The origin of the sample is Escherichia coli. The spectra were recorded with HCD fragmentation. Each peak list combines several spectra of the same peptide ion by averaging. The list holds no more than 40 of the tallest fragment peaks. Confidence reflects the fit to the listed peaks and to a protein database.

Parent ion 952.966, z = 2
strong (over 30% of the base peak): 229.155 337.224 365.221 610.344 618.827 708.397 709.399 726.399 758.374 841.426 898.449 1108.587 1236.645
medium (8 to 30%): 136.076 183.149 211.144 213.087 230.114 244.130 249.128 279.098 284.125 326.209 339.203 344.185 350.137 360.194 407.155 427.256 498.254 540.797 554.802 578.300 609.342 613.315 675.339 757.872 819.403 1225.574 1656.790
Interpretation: RPDLMIDGPLQYDAAVM
P(correct): 99%
Formula: C83H133N21O26S2; Theoretical neutral mass: 1903.9172 Da; Intensity explained: 51%
Ion assignments:
| m/z | ion |
|---|---|
| 136.08 | immonium Y |
| 183.15 | internal PL-CO |
| 211.14 | internal PL |
| 213.09 | internal PD |
| 249.13 | y2 |
| 279.10 | internal YD |
| 339.20 | internal PLQ |
| 350.14 | internal YDA |
| 407.16 | internal QYD |
| 498.25 | b9 2+ |
| 554.80 | b10 2+ |
| 613.32 | b5 |
| 618.83 | b11 2+ |
| 726.40 | b6 |
| 757.87 | b13 2+ |
| 758.37 | b13 2+ isotope |
| 841.43 | b7 |
| 898.45 | b8 |
| 1108.59 | b10 |
| 1236.65 | b11 |